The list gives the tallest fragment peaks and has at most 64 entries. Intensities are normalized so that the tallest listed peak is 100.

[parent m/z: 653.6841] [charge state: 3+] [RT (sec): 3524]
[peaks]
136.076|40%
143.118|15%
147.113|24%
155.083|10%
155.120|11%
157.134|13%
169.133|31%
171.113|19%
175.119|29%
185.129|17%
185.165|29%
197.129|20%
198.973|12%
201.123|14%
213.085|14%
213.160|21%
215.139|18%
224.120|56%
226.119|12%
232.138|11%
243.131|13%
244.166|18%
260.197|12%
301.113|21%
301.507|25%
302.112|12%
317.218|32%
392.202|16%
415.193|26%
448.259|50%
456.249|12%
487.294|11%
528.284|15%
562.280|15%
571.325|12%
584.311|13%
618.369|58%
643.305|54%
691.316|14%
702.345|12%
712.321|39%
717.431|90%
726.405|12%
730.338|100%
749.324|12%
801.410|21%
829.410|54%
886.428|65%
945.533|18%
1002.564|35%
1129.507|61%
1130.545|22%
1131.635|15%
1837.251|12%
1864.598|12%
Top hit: REEIDSVGAGDIVAVMGLK
Confidence in the match: good, 90%
Not ruled out: none in contention
Modified residues: none; Formula: C83H143N23O29S; Error: +8.3 ppm; Intensity explained: 61%; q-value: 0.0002; Taxon: Streptomyces peucetius
Annotation: 147.113 y1, 260.197 y2, 317.218 y3, 448.259 y4, 618.369 y6, 717.431 y7, 945.533 y9, 1002.564 y10, 415.193 b3, 528.284 b4, 643.305 b5, 730.338 b6, 829.410 b7, 886.428 b8, 1129.507 b11, 712.321 b6-18, 702.345 a6, 801.410 a7, 143.118 internal-VA-28, 171.113 internal-VA, 185.165 internal-IV-28, 213.160 internal-IV, 301.113 internal-GAGD

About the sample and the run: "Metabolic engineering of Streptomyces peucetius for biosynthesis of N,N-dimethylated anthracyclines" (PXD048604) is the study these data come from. Biological source: Streptomyces peucetius subsp. caesius. Digestion protease: trypsin. MS/MS on Q Exactive HF, fragmentation by HCD.